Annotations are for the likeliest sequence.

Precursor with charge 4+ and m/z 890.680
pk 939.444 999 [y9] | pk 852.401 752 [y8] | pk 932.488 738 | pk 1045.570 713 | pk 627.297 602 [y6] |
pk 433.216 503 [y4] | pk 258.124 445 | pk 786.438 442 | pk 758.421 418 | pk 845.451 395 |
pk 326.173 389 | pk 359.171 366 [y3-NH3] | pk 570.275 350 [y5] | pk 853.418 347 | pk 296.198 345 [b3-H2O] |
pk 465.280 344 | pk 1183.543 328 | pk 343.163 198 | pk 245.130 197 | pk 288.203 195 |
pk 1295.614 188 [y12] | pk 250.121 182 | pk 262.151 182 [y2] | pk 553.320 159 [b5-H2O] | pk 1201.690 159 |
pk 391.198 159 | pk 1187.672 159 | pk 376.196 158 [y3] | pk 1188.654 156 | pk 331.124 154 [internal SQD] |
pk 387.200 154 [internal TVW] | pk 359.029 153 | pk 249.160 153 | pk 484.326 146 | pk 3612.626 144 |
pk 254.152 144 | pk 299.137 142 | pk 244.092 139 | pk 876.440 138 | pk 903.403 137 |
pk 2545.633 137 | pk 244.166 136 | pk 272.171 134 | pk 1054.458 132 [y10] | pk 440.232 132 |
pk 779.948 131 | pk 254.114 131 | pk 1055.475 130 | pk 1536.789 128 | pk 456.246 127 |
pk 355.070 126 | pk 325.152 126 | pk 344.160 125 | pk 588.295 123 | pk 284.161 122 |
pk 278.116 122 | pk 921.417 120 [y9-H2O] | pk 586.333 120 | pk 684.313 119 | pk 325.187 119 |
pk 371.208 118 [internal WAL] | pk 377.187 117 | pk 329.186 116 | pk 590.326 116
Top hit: ITVWALQLTSQDC[+57.0215]TQN[+0.9840]YLQLQDSPQGHGNSR - outside chance, 20%; alternatively ITVWALQ[+0.9840]LTSQDC[+57.0215]TQNYLQLQDSPQGHGNSR - outside chance, 20%; alternatively ITVWALQLTSQ[+0.9840]DC[+57.0215]TQNYLQLQDSPQGHGNSR - outside chance, 15%; alternatively ITVWALQLTSQDC[+57.0215]TQNYLQ[+0.9840]LQDSPQGHGNSR - outside chance, 15%; alternatively something else - outside chance, 30%
The fragments leave the site open.

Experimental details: The biological material was derived from Homo sapiens. Sample details: material: urinary exosomes. The digesting enzyme was trypsin. For these spectra the fragmentation method was HCD.